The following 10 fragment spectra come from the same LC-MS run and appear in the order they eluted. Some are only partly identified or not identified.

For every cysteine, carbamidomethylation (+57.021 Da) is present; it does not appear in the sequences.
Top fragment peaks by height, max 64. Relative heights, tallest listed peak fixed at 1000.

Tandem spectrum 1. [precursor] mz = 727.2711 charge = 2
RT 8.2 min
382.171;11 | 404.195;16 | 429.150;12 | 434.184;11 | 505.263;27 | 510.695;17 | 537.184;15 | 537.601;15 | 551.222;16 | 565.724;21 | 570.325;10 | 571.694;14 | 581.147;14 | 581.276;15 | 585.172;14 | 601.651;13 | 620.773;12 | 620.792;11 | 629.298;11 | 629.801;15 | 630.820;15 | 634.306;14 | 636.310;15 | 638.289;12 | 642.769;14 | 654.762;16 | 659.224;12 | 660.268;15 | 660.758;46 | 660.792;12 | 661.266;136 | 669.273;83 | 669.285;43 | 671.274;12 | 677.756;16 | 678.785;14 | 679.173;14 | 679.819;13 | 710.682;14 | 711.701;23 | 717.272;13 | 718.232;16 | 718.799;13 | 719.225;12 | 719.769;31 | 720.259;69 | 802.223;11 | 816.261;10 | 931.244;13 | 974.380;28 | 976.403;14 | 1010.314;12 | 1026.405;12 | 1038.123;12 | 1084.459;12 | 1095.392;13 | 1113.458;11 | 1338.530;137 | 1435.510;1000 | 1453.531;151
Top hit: QPSS[+79.9663]PY[+79.9663]EDKDK
Certainty: 0.55
Alternative assignments: QPS[+79.9663]SPY[+79.9663]EDKDK (confidence 0.35)
Protein: Serine/arginine repetitive matrix protein 2 (SRRM2, Q9UQ35); Measured neutral mass: 1452.528 Da
Peaks accounted for for the leading candidate:
- 1453.531: parent
- 974.380: y7
- 505.263: y4
- 565.724: y9-H3PO4^2
- 634.306: y5
- 382.171: b4-H3PO4
- 802.223: b6-H2O

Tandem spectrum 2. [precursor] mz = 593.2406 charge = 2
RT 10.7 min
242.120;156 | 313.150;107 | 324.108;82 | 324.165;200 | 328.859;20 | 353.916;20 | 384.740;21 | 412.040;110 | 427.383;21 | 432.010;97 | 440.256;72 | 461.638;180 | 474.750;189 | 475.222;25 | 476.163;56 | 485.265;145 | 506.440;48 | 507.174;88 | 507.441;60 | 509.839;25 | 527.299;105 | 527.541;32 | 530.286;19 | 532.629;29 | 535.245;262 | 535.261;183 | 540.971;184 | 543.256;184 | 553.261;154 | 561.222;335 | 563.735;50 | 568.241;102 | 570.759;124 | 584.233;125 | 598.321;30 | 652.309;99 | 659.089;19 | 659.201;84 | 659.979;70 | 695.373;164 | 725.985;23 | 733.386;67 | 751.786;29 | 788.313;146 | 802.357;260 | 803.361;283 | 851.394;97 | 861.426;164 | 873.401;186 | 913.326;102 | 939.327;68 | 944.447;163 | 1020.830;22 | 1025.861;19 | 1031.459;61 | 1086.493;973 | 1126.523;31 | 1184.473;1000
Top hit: S[+79.9663]RS[+79.9663]PAPPADK
Certainty: 0.90
Alternative assignments: none found
Mods: phosphorylation on S1 and phosphorylation on S3; Precursor mass error: +3.2 ppm; Intensity explained: 11%; Backbone bonds with an ion: 4 of 9; Protein: Nuclear receptor corepressor 2 (NCOR2, Q9Y618); Measured neutral mass: 1184.467 Da; Residues whose order the peaks leave open: S1-R2, P6-K10
Peaks accounted for:
- 561.222: b5-H3PO4
- 695.373: y7
- 584.233: parent-H2O^2
- 659.201: b5
- 324.108: b2
- 598.321: y6

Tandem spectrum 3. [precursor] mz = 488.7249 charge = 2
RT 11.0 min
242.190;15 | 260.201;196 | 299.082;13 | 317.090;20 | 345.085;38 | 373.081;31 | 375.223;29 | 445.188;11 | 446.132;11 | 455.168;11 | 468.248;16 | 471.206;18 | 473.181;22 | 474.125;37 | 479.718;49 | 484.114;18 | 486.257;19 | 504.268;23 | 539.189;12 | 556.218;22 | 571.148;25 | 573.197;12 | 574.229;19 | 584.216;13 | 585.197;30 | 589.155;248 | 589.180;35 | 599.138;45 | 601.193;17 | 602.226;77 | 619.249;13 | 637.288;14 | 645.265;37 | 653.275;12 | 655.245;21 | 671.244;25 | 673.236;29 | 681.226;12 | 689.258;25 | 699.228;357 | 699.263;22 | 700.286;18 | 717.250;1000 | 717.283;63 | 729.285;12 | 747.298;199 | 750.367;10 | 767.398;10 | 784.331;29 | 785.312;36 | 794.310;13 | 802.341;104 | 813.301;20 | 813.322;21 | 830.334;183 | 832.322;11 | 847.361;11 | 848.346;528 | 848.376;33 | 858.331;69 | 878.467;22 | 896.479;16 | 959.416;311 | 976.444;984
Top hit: KTY[+79.9663]EDLK
Certainty: 0.95
Alternative assignments: KTY[+79.9663]EDIK (confidence 0.05)
Mods: phosphorylation on Y3; Precursor mass error: +3.9 ppm; Intensity explained: 73%; Backbone bonds with an ion: 6 of 6; Measured neutral mass: 975.435 Da; Residues whose order the peaks leave open: none
Peaks accounted for for the leading candidate:
- 717.250: b5
- 976.444: parent
- 848.346: y6
- 589.155: internal TY[+79.9663]ED
- 747.298: y5
- 260.201: y2
- 830.334: b6
- 802.341: a6
- 602.226: b4
- 479.718: parent-H2O^2
- 345.085: internal TY[+79.9663]
- 474.125: internal TY[+79.9663]E
- 373.081: internal Y[+79.9663]E
- 585.197: b4-NH3
- 375.223: y3
- 689.258: a5
- 504.268: y4
- 473.181: b3
- 813.301: b6-NH3
- 317.090: internal TY[+79.9663]-CO
- 574.229: a4
- 486.257: y4-H2O
- 601.193: internal Y[+79.9663]EDL
- 584.216: b4-H2O
- 729.285: y5-H2O
- 445.188: a3
- 455.168: b3-H2O

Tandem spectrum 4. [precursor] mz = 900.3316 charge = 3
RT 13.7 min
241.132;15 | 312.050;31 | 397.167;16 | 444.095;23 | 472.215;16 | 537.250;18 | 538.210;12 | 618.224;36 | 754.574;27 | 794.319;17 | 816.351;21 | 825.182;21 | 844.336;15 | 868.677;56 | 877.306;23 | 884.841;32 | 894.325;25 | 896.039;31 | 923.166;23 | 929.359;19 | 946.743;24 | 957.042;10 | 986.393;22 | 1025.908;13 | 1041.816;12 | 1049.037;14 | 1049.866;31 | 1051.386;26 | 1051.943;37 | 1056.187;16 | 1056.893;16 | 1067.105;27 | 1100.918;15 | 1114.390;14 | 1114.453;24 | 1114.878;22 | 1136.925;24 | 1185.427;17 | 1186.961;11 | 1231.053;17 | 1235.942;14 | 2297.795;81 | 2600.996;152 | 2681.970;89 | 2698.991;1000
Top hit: NNTAAETEDDES[+79.9663]DGEDRGGGTS[+79.9663]GVR
Certainty: 0.45
Alternative assignments: NNTAAETEDDESDGEDRGGGT[+79.9663]S[+79.9663]GVR (confidence 0.20); NNTAAETEDDES[+79.9663]DGEDRGGGT[+79.9663]SGVR (confidence 0.20)
Protein: Isoform 2 of Nipped-B-like protein (NIPBL, Q6KC79-2); Measured neutral mass: 2697.973 Da
Peaks accounted for for the leading candidate:
- 2698.991: parent
- 1049.866: y19^2
- 894.325: parent-H2O^3
- 877.306: y16^2
- 929.359: b9-NH3
- 1185.427: y22^2
- 472.215: b5
- 1100.918: y21-H3PO4^2
- 1114.390: y20^2
- 1235.942: y23^2
- 1186.961: y23-H3PO4^2

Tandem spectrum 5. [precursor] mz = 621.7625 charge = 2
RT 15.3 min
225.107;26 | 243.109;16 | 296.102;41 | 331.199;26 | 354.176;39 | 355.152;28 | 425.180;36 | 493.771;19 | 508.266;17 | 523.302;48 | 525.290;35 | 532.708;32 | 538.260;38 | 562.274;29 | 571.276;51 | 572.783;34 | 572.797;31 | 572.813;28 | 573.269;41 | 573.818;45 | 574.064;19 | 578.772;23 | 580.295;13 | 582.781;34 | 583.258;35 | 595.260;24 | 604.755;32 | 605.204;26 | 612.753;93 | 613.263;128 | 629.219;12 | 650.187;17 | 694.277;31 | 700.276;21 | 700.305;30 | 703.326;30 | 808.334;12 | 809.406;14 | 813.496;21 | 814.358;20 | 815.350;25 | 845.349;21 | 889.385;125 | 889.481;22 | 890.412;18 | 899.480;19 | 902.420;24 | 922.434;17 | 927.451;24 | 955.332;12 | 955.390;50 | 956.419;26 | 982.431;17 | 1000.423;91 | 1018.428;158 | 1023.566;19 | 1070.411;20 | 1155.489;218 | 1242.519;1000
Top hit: SHEGETAY[+79.9663]IR
Certainty: 0.99
Alternative assignments: none found
Mods: phosphorylation on Y8; Precursor mass error: +2.1 ppm; Intensity explained: 56%; Backbone bonds with an ion: 5 of 9; Protein: Serine/arginine-rich splicing factor 1 (SRSF1, Q07955); Measured neutral mass: 1241.510 Da; Residues whose order the peaks leave open: G4-E5, T6-Y8, I9-R10
Peaks accounted for:
- 1242.519: parent
- 1155.489: y9
- 1018.428: y8
- 889.385: y7
- 612.753: parent-H2O^2
- 1000.423: y8-H2O
- 694.277: b7-H2O
- 703.326: y5
- 814.358: y6-H2O
- 955.332: b8

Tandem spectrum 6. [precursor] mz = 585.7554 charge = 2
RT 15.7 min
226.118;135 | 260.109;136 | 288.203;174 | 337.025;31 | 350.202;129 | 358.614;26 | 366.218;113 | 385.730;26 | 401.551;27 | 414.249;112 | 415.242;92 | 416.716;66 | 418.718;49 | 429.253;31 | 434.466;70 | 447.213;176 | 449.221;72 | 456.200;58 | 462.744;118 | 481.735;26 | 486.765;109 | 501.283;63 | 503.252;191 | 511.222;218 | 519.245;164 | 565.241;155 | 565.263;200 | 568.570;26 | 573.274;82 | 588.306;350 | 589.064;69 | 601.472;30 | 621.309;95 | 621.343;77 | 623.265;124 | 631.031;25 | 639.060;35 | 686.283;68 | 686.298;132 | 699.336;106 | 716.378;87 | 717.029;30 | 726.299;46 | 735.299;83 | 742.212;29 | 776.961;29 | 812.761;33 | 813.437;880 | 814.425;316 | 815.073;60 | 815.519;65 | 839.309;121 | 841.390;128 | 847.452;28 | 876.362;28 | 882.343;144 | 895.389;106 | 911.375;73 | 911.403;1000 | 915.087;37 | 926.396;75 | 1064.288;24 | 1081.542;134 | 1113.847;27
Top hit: MQPQSSGS[+79.9663]LR
Certainty: 0.80
Alternative assignments: MQPQSS[+79.9663]GSLR (confidence 0.15)
Protein: Bridge-like lipid transfer protein family member 1 (BLTP1, Q2LD37); Measured neutral mass: 1169.496 Da
Peaks accounted for for the leading candidate:
- 911.403: y8
- 813.437: y8-H3PO4
- 588.306: y6-H3PO4
- 511.222: y9-H2O^2
- 288.203: y2
- 260.109: b2
- 226.118: internal QP
- 414.249: y4-H3PO4
- 716.378: y7-H3PO4
- 686.283: y6
- 501.283: y5-H3PO4
- 456.200: y8^2

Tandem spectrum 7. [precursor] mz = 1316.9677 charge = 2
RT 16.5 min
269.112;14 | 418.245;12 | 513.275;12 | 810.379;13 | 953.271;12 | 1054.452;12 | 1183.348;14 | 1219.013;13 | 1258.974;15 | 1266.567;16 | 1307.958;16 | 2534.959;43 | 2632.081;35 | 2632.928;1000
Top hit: RQIDS[+79.9663]S[+79.9663]EEDDDEEDYDNDKR
Certainty: 0.55
Alternative assignments: none found
Measured neutral mass: 2631.921 Da
Peaks accounted for:
- 2632.928: parent
- 1307.958: parent-H2O^2
- 810.379: y6
- 418.245: y3
- 513.275: b4
- 1054.452: y8

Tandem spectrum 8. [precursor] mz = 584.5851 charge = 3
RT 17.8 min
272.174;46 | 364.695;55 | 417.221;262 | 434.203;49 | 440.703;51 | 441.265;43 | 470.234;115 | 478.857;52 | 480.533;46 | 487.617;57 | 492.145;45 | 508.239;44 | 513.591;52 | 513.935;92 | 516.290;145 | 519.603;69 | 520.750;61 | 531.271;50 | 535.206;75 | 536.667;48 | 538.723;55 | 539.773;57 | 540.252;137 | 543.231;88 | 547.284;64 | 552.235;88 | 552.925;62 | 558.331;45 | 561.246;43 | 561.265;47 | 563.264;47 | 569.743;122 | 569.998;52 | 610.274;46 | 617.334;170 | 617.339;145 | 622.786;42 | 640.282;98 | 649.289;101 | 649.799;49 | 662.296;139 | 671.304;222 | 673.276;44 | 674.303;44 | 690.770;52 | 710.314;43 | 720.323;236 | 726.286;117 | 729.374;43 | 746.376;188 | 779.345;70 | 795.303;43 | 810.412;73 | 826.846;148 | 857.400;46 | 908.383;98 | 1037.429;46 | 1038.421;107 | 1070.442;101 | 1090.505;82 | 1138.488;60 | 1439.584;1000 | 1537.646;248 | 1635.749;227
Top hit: TRLS[+79.9663]TAS[+79.9663]EETVQNR
Certainty: 0.45
Alternative assignments: T[+79.9663]RLSTAS[+79.9663]EETVQNR (confidence 0.25); TRLST[+79.9663]AS[+79.9663]EETVQNR (confidence 0.15); T[+79.9663]RLS[+79.9663]TASEETVQNR (confidence 0.05)
Protein: WD repeat-containing protein 62 (WDR62, O43379); Measured neutral mass: 1750.733 Da
Peaks accounted for for the leading candidate:
- 417.221: y3
- 746.376: y6
- 516.290: y4
- 617.339: y5
- 569.743: b10-H3PO4^2
- 908.383: b8-H3PO4
- 779.345: b7-H3PO4
- 1138.488: b10-H3PO4
- 1037.429: b9-H3PO4
- 857.400: y7-H2O
- 508.239: y9-H3PO4^2
- 710.314: b6

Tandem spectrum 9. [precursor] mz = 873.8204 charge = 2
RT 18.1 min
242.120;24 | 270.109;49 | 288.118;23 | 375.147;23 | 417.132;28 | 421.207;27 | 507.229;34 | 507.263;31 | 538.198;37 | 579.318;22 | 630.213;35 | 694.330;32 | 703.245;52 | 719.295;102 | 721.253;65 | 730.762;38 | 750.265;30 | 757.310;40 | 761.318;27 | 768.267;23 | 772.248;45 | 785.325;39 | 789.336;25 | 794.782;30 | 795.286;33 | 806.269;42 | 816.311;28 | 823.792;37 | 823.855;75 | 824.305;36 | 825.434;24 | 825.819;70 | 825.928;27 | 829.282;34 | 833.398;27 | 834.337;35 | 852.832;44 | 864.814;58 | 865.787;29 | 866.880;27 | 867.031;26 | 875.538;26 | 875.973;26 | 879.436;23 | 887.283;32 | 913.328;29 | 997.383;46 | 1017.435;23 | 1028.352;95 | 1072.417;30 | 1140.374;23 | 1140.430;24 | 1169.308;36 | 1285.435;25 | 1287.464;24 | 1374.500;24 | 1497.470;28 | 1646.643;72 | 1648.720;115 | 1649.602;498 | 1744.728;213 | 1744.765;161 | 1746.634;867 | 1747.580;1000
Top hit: ASESSEQDYY[+79.9663]SNMR
Certainty: 0.80
Alternative assignments: ASESSEQDYYS[+79.9663]NMR (confidence 0.05)
Protein: RNA-binding protein 45 (RBM45, Q8IUH3); Measured neutral mass: 1745.626 Da
Peaks accounted for for the leading candidate:
- 1746.634: parent
- 719.295: b7
- 1028.352: y7
- 721.253: y11-H2O^2
- 864.814: parent-H2O^2
- 270.109: b3-H2O
- 997.383: b9
- 507.229: y4
- 829.282: y13-H2O^2
- 795.286: y12^2 13C
- 794.782: y12^2
- 750.265: y5
- 913.328: y6
- 816.311: b8-H2O
- 1285.435: y9
- 375.147: b4
- 288.118: b3

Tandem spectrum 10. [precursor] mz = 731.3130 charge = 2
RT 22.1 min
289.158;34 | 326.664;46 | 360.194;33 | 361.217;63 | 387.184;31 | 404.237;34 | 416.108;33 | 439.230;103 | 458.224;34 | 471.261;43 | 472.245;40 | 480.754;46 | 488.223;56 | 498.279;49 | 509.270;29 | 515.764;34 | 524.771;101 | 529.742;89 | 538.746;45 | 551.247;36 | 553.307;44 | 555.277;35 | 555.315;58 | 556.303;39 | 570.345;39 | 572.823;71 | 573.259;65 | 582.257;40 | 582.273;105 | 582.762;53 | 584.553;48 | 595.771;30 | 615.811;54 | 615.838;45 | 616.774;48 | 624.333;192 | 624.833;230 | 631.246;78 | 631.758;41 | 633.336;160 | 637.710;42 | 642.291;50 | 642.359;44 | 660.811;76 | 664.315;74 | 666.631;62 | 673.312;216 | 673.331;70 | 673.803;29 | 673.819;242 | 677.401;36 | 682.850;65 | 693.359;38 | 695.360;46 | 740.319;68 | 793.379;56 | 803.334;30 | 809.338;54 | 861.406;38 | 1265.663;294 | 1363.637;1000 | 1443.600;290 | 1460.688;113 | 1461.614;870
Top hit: LSSTS[+79.9663]LAS[+79.9663]GHSVR
Certainty: 0.85
Alternative assignments: none found
Mods: phosphorylation on S5 and phosphorylation on S8; Precursor mass error: +3.6 ppm; Intensity explained: 26%; Backbone bonds with an ion: 4 of 12; Protein: Serine/threonine-protein kinase D2 (PRKD2, Q9BZL6); Measured neutral mass: 1460.611 Da; Residues whose order the peaks leave open: L1-S2, S3-A7, S8-G9, S11-R13
Peaks accounted for:
- 1461.614: parent
- 624.333: y6-H3PO4
- 631.246: y11^2
- 740.319: b7
- 361.217: y3
- 488.223: y9-H3PO4^2
- 809.338: b8-H3PO4
- 582.762: y11-H3PO4^2 13C
- 498.279: y4
- 695.360: y7-H3PO4
- 538.746: y10-H3PO4^2
- 582.257: y11-H3PO4^2
- 458.224: b5-H3PO4

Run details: Derived from Homo sapiens. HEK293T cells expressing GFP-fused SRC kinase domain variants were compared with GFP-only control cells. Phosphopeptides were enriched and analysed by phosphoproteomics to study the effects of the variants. Peptides were generated by digestion with trypsin.